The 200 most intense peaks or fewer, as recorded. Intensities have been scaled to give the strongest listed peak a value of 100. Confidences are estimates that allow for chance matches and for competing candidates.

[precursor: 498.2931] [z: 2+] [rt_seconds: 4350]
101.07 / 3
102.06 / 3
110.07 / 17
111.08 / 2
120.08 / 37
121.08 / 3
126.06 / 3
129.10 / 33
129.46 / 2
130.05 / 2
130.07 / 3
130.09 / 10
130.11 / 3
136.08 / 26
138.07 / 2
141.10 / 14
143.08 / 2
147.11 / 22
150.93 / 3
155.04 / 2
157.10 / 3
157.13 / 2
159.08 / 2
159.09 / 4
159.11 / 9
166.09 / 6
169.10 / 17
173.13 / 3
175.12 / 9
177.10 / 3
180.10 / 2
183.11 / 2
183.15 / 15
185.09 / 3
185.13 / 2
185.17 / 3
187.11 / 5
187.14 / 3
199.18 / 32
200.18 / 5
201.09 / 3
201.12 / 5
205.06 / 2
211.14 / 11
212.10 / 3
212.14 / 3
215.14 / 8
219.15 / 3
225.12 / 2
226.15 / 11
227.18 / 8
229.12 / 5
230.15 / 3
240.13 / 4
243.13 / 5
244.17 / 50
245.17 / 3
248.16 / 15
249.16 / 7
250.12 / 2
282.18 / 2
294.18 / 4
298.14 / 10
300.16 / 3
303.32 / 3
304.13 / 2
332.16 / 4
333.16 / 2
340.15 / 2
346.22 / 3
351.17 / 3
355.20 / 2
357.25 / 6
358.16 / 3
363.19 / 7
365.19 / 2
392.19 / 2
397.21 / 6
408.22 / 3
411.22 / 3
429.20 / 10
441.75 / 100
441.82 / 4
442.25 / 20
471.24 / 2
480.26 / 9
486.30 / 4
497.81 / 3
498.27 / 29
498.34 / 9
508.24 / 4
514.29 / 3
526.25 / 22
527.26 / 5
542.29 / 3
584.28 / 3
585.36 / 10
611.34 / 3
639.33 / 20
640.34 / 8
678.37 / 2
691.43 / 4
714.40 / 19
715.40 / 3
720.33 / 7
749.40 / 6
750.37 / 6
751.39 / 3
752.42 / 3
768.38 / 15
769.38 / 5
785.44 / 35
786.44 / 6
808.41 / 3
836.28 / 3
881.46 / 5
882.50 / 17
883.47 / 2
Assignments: y1 147.11; y2 244.17; y3 357.25; y4 486.30; y5 585.36; y6 714.40; y7 785.44; y8 882.50; y8 2+ 441.75; b2 211.14; b3 282.18; b4 411.22; b6 639.33; b7 752.42; y1-H2O 129.10; y1-NH3 130.09; y2-H2O 226.15; a2 183.15; a6 611.34; internal PAE 298.14; internal AEV 300.16; internal EVE-H2O 340.15; internal EVE 358.16; internal PAEV 397.21; internal AEVE 429.20; internal EVEI 471.24; internal PAEVE 526.25; E immonium 102.06; y2 isotope 245.17; y8 2+ isotope 442.25; internal PAEVE isotope 527.26; b6 isotope 640.34; y7 isotope 786.44
Best match: LPAEVEIPK (secure, 99%)
Elemental formula: C46H78N10O14
Bond coverage: 8 of 8
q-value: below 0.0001
Order not shown by the fragments: none

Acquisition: Proteins were proteolysed with trypsin. Method used for fragmentation: HCD.